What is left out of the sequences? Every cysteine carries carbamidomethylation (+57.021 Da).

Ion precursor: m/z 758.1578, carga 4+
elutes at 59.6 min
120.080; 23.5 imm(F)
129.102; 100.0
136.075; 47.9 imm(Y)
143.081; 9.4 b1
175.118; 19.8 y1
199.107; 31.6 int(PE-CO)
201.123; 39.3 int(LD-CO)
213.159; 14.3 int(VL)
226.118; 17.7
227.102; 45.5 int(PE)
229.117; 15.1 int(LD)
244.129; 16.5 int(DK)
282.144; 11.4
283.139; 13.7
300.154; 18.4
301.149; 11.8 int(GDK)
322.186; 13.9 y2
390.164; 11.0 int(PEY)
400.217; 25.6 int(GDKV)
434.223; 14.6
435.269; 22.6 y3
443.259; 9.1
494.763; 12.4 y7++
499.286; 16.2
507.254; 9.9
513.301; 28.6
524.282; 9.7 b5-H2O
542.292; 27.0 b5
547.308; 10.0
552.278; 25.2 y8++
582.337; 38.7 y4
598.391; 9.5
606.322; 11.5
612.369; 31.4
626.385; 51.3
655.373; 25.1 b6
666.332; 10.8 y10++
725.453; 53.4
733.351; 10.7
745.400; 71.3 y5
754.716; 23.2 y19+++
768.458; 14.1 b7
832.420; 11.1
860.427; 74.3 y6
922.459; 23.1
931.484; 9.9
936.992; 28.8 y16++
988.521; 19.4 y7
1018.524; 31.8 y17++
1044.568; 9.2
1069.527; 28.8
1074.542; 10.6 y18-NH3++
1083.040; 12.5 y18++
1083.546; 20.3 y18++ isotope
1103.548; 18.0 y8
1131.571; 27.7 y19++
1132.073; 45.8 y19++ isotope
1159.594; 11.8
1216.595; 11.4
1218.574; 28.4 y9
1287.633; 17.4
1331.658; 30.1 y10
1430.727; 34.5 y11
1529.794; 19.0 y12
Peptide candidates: {"(carb)-VGDKVLLPEYGGTKVVLDDKDYFLFR": "99%"}
PTMs: carbamylation on the N-terminus
Elemental formula: C141H217N33O41
Precursor error: +3.7 ppm
Matched intensity: 65%
Backbone bonds with an ion: 19 of 25
From protein: 10 kDa heat shock protein, mitochondrial (HSPE1, P61604)
Species: Homo sapiens
Measured neutral mass: 3028.602 Da
Order taken from the database: G2-V5, G11-K14

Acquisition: The origin of the sample is Homo sapiens. Sample conditions: clinical group: histologically normal; time: fetal; material: testis; extract: basic reversed-phase peptide fractionation; method: basic reversed-phase fractionation, LTQ Orbitrap Elite; fraction: 21. Peptides were generated by digestion with trypsin. Peptides were fragmented with HCD.